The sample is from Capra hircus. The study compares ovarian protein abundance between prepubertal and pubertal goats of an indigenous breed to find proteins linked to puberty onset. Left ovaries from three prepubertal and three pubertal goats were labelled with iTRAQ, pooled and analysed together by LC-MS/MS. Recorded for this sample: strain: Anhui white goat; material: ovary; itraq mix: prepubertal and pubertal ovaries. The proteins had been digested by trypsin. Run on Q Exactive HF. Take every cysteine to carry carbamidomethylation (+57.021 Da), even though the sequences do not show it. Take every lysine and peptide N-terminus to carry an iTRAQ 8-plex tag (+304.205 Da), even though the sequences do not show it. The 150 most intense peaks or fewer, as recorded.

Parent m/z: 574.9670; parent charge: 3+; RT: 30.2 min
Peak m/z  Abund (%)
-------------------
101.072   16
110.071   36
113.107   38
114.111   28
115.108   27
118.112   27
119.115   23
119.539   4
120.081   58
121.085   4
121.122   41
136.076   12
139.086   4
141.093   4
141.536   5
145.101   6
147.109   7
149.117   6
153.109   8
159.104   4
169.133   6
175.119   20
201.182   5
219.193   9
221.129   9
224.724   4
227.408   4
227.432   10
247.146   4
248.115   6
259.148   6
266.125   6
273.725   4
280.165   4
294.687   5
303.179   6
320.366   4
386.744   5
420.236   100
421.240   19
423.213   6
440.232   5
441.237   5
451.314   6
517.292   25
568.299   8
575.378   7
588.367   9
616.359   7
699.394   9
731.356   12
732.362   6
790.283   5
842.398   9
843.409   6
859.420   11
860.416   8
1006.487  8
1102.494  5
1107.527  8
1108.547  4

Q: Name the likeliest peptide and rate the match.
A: DPVTFQYQHQR [near certain, 99%]

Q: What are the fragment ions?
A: Q immonium = 101.072, H immonium = 110.071, reporter ion = 113.107, reporter ion = 114.111, reporter ion = 115.108, reporter ion = 118.112, reporter ion = 119.115, reporter ion = 121.122, Y immonium = 136.076, y1 = 175.119, QH internal = 266.125, y2 = 303.179, b1 = 420.236, b1 M+1 = 421.240, y3-NH3 = 423.213, y3 = 440.232, b2 = 517.292, y4 = 568.299, a3 = 588.367, b3 = 616.359, b4-H2O = 699.394, y5 = 731.356, y5 M+1 = 732.362, y6-NH3 = 842.398, y6-NH3 M+1 = 843.409, y6 = 859.420, y7 = 1006.487, y8 = 1107.527